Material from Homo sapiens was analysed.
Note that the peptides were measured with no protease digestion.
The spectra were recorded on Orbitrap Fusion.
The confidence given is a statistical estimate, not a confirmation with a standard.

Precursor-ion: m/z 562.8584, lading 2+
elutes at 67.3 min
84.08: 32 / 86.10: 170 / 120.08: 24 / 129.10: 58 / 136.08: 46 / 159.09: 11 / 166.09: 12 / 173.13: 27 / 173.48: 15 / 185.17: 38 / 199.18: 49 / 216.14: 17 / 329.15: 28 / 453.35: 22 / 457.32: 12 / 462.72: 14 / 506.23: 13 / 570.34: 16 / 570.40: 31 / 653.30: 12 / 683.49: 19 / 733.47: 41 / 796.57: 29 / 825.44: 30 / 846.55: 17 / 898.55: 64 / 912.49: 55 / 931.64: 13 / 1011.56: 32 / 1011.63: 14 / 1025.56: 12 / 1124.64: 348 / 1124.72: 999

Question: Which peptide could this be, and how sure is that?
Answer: LLSKKLIYF
How sure: firm

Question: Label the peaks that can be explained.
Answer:
84.08 immonium K-NH3
86.10 immonium L/I
120.08 immonium F
136.08 immonium Y
166.09 y1
199.18 a2
329.15 y2
457.32 LSKK internal
570.40 b5
683.49 b6
796.57 b7
898.55 y7
1011.63 y8
1124.72 precursor

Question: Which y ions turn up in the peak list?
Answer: y1, y2, y7 and y8.

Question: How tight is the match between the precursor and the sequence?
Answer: Referenced to the computed m/z of 562.8575, the error is +1.5 ppm.

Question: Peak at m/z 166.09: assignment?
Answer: m/z: 166.09 | Ion: y1 | Description: the last residue (F), charge 1+

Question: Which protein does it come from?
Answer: Transcription intermediary factor 1-beta (TRIM28, Q13263), residues 362 to 370.